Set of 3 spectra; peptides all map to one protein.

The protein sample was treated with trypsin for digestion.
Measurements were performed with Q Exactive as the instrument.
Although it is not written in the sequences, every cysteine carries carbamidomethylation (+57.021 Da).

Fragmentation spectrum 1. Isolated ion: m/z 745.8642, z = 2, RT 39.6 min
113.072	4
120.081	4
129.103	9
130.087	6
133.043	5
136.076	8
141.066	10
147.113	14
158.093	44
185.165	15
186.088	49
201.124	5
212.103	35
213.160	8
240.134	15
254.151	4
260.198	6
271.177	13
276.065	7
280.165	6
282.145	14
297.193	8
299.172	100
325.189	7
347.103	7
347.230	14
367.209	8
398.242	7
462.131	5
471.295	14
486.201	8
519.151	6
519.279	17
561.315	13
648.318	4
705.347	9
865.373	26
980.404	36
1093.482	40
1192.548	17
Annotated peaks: y1-H2O 129.103, y1-NH3 130.087, immonium C(cam) 133.043, y1 147.113, a2 158.093, internal LV-CO 185.165, b2 186.088, internal TV 201.124, internal LV 213.160, a3 271.177, internal DC 276.065, b3-NH3 282.145, b3 299.172, internal CGE 347.103, y3 347.230, b4 398.242, internal DCGE 462.131, y5 519.279, y6 648.318, y7 705.347, y8 865.373, y9 980.404, y10 1093.482, y11 1192.548
Possible peptides:
1. NALVIDCGEGDTVK | 99%

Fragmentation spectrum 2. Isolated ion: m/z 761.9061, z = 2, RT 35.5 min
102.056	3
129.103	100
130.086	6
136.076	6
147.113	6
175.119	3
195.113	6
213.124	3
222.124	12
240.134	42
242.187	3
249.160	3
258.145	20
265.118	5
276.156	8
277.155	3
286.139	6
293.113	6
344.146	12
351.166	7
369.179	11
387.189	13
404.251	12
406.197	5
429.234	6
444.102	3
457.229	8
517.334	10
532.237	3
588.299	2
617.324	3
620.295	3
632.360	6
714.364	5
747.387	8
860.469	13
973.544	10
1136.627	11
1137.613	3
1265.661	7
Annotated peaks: a1 102.056, y1-H2O 129.103, y1-NH3 130.086, immonium Y 136.076, y1 147.113, b2-H2O 240.134, internal IK 242.187, internal YL-CO 249.160, b2 258.145, internal EY-CO 265.118, y2 276.156, internal YL 277.155, internal EY 293.113, internal LDD 344.146, b3-H2O 369.179, b3 387.189, y3 404.251, internal EYL 406.197, internal LLDD 457.229, y4 517.334, b4-H2O 532.237, y5 632.360, y6 747.387, y7 860.469, y9 1136.627, y10 1265.661
Possible peptides:
1. EKEYLLDDIKEK | 99%

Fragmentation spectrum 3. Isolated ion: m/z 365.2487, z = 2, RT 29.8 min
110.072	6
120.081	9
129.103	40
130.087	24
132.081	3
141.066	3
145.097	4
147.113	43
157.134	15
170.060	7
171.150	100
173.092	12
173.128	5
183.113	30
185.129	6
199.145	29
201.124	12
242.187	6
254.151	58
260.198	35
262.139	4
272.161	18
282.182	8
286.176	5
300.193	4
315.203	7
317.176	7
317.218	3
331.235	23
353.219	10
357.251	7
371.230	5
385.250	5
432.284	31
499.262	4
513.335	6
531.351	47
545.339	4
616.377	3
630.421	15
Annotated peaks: y1-H2O 129.103, y1-NH3 130.087, internal TA-CO 145.097, y1 147.113, internal AL-CO 157.134, a2 171.150, internal TA 173.092, internal VT-CO 173.128, internal VT-H2O 183.113, internal AL 185.129, b2 199.145, internal VT 201.124, y2-H2O 242.187, internal VTA-H2O 254.151, y2 260.198, internal VTA 272.161, internal VVT-H2O 282.182, internal TAL 286.176, internal VVT 300.193, y3 331.235, internal VVTA 371.230, y4 432.284, y5 531.351, y6 630.421
Possible peptides:
1. VVVTALK | 99%

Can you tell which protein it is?
Trigger factor (tig, A0AA87TGH7, Treponema medium).

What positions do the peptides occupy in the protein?
NALVIDCGEGDTVK (155-168), VVVTALK (245-251), EKEYLLDDIKEK (417-428).

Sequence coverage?
Covered: 33 of 463 residues = 7%.